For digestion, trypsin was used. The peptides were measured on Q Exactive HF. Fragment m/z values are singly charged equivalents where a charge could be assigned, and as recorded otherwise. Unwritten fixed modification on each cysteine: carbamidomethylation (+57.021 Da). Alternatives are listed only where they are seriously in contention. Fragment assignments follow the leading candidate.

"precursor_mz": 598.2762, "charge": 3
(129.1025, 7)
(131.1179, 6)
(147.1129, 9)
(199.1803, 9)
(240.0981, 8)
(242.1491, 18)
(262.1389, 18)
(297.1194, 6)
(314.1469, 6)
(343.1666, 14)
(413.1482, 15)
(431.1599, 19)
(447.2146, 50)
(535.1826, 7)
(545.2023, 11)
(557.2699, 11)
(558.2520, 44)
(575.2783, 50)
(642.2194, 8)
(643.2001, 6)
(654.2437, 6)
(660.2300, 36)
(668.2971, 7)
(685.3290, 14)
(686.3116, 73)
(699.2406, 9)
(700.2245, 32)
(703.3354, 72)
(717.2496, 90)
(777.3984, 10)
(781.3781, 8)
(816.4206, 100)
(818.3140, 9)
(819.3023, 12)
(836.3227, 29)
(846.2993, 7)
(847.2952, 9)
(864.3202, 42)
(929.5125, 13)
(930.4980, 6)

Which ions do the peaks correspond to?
[(147.1129, "y1"), (262.1389, "y2"), (575.2783, "y5"), (703.3354, "y6"), (816.4206, "y7"), (929.5125, "y8"), (431.1599, "b4"), (545.2023, "b5"), (660.2300, "b6"), (717.2496, "b7"), (864.3202, "b8"), (129.1025, "y1-H2O"), (557.2699, "y5-H2O"), (558.2520, "y5-NH3"), (685.3290, "y6-H2O"), (686.3116, "y6-NH3"), (343.1666, "y6-H2O^2"), (413.1482, "b4-H2O"), (642.2194, "b6-H2O"), (643.2001, "b6-NH3"), (699.2406, "b7-H2O"), (700.2245, "b7-NH3"), (847.2952, "b8-NH3"), (836.3227, "a8"), (242.1491, "int. LQ"), (314.1469, "int. QQG")]

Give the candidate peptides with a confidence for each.
[Gln->pyro-Glu]-QATM[Oxidation]NDGFILQQGQDK
P(correct): 99%

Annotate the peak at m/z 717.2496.
What appears at m/z 717.2496 is b7, namely the first 7 residues (QATMNDG), charge 1+.

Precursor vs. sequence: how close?
Calculated m/z: 598.2772; error: -1.7 ppm.

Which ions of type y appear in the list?
y1, y2, y5, y6, y7 and y8.